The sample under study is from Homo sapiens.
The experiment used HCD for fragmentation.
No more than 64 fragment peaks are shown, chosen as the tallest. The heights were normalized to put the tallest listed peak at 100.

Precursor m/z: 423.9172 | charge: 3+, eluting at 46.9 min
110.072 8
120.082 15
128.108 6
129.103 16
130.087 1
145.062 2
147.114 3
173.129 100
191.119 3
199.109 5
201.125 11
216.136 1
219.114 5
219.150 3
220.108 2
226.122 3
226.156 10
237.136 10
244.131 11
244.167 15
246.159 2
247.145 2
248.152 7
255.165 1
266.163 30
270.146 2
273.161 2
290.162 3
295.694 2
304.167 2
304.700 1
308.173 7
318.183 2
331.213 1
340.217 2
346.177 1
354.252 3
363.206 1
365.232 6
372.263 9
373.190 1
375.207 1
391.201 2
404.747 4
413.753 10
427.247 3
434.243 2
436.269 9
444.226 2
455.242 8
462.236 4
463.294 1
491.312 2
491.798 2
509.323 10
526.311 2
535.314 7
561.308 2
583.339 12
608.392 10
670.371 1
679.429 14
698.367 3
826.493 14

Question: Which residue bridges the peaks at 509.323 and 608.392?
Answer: The peaks are 99.069 apart, matching valine (V) with residue mass 99.068.

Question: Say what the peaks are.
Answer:
mz,ion
147.11,y1
244.17,y2
372.26,y3
509.32,y4
255.17,y4++
608.39,y5
304.70,y5++
679.43,y6
340.22,y6++
826.49,y7
413.75,y7++
491.80,y9++
535.31,y10++
201.13,b2
129.10,y1-H2O
130.09,y1-NH3
226.16,y2-H2O
354.25,y3-H2O
491.31,y4-H2O
526.31,y10-H2O++
583.34,y11-NH3++
270.15,b3-H2O
173.13,a2
145.06,SG internal
191.12,FA-CO internal
219.11,FA internal
219.15,VF-CO internal
226.12,SGV-H2O internal
237.14,VH internal
244.13,SGV internal
247.15,VF internal
266.16,HK internal
304.17,GVF internal
308.17,AVH internal
318.18,VFA internal
365.23,VHK internal
375.21,GVFA internal
391.20,SGVF internal
436.27,AVHK internal
455.24,FAVH internal
110.07,H immonium
120.08,F immonium

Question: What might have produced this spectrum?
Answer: SLSGVFAVHKPK
Conf.: near certain

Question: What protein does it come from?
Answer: Pseudouridylate synthase TRUB1 (TRUB1, Q8WWH5), residues 67 to 78.

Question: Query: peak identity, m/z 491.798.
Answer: The ion observed at m/z 491.798 is y9++. It represents the last 9 residues (GVFAVHKPK), charge 2+.

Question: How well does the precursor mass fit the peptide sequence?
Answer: +4.5 ppm, based on a calculated m/z of 423.9153.

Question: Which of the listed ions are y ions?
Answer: y1, y2, y3, y4, y5, y6, y7, y9 and y10.